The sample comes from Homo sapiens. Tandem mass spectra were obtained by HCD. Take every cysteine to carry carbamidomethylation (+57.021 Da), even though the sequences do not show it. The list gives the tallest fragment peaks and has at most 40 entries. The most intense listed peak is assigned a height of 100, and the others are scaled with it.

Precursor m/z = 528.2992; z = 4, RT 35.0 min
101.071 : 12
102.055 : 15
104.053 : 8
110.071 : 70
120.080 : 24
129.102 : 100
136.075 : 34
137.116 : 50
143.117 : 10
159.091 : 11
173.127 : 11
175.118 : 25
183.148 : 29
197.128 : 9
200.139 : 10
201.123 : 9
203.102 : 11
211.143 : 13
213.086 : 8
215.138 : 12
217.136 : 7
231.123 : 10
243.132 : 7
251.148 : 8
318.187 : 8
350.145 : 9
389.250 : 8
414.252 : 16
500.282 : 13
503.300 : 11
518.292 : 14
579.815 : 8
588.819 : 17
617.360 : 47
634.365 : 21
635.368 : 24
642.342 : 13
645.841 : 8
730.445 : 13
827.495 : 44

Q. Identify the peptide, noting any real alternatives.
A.
  AKKHLEINPDHPIVETLR [99%]

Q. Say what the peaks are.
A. 175.118 (y1); 389.250 (y3); 518.292 (y4); 617.360 (y5); 730.445 (y6); 827.495 (y7); 414.252 (y7²⁺); 588.819 (y10²⁺); 645.841 (y11²⁺); 200.139 (b2); 642.342 (b11²⁺); 500.282 (y4-H2O); 579.815 (y10-H2O²⁺); 350.145 (int. PDH); 102.055 (E immonium); 110.071 (H immonium)

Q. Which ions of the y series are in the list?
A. y1, y3, y4, y5, y6, y7, y10 and y11.